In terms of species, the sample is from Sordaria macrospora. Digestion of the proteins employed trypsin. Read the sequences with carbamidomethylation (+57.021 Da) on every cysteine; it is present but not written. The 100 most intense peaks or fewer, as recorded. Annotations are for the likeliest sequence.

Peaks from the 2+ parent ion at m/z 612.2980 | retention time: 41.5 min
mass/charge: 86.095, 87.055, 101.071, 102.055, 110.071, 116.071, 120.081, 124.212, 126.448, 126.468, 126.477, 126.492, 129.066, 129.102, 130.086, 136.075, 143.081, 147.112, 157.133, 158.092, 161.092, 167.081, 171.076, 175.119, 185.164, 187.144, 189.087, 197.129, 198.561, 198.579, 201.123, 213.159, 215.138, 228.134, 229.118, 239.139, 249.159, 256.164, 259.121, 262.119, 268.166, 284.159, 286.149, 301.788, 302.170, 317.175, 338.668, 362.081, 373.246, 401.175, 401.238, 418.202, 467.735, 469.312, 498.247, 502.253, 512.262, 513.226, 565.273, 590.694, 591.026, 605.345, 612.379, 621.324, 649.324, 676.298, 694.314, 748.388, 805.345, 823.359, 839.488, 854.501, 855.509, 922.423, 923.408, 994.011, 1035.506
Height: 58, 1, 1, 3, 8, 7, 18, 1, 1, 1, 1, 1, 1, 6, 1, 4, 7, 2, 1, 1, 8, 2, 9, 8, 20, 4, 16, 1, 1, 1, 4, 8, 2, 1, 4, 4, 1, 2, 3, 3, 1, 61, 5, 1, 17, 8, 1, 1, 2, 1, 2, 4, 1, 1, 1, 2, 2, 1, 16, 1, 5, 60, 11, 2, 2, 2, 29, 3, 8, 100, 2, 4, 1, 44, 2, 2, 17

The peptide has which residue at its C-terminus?
It is arginine (R).

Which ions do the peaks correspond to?
175.119  y1 +R
418.202  y3 +DQ
565.273  y4 +F
694.314  y5 +E
823.359  y6 +E
922.423  y7 +V
1035.506  y8 +L
189.087  b2 +ST
302.170  b3 +L
401.238  b4 +V
158.092  y1-NH3
286.149  y2-NH3
401.175  y3-NH3
676.298  y5-H2O
805.345  y6-H2O
171.076  b2-H2O
284.159  b3-H2O
161.092  a2
373.246  a4
185.164  int LV-CO
187.144  int TL-CO
197.129  int TL-H2O
201.123  int VE-CO
213.159  int LV
215.138  int TL
229.118  int VE
86.095  imm L/I
101.071  imm Q
102.055  imm E
120.081  imm F

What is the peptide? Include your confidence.
STLVEEFDQR
Confidence in the match: 99%
Runners-up: none in contention

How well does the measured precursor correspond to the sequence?
The calculated m/z equals 612.2988; accordingly, the error equals -1.3 ppm.